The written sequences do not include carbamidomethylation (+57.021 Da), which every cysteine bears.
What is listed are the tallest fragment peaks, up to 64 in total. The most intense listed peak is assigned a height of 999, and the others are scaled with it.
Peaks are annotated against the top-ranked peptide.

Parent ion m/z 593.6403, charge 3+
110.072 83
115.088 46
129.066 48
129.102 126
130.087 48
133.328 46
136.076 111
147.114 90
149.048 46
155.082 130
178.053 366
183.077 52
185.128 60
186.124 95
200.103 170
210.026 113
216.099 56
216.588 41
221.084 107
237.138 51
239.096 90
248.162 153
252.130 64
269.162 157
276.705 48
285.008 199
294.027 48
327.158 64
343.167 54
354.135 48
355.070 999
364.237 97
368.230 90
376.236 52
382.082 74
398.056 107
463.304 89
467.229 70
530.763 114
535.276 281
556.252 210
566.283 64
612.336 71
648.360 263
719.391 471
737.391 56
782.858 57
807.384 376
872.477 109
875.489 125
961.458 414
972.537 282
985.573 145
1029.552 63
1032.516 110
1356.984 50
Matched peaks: 147.114: y(1); 248.162: y(2); 535.276: y(5); 648.360: y(6); 719.391: y(7); 875.489: y(9); 972.537: y(10); 1029.552: y(11); 612.336: y(13)++; 556.252: b(5); 327.158: b(6)++; 807.384: b(8); 961.458: b(10); 530.763: b(11)++; 566.283: b(12)++; 129.102: y(1)-H2O; 130.087: y(1)-NH3; 155.082: internal PG; 185.128: internal AL; 110.072: imm. H; 136.076: imm. Y
Proposed peptide: GTHPYPPGPGVALTADTK (confidence 0.99)
Monoisotopic mass: 1777.8999 Da | Share of listed intensity explained: 47% | Protein: Pleiotropic regulator 1 (PLRG1, O43660) | Organism: Homo sapiens | Measured neutral mass: 1777.899 Da | Cleavage: one end was not made by the enzyme | Order taken from the database: G1-Y5, T14-D16

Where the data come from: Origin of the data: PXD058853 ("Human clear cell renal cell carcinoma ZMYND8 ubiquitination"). The sample was prepared from Homo sapiens. Proteolysis: trypsin. Mass spectrometer used: LTQ Orbitrap Elite. Fragment peaks have been charge-reduced to 1+ wherever their charge could be determined.